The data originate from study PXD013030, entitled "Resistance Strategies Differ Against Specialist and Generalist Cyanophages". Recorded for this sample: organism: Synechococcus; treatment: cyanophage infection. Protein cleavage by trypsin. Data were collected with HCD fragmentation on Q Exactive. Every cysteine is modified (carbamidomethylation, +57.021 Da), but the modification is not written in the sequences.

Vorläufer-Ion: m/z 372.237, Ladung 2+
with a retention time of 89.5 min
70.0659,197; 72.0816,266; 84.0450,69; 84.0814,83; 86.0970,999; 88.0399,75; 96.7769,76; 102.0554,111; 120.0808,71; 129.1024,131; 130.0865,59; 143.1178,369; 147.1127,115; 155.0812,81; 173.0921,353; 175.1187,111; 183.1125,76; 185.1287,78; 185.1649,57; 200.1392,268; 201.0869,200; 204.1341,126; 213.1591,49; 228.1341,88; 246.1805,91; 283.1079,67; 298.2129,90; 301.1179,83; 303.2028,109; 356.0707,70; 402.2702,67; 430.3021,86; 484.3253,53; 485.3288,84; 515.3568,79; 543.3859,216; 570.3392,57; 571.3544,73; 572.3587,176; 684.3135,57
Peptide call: AELALVK
Est. probability: 95%
PTMs: none; Theoretical neutral mass: 742.4589 Da; Explained intensity: 55%; Bonds covered: 4 of 6; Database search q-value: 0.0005; Residues whose order the peaks leave open: A1-E2, A4-L5
Labelled peaks: 147.11: y1; 246.18: y2; 430.30: y4; 543.39: y5; 201.09: b2; 129.10: y1-H2O; 130.09: y1-NH3; 173.09: a2; 185.13: int LA; 185.16: int LV-CO; 213.16: int LV; 298.21: int LAL; 72.08: Imm-V; 84.05: Imm-E-H2O; 84.08: Imm-K-NH3; 86.10: Imm-L/I; 102.06: Imm-E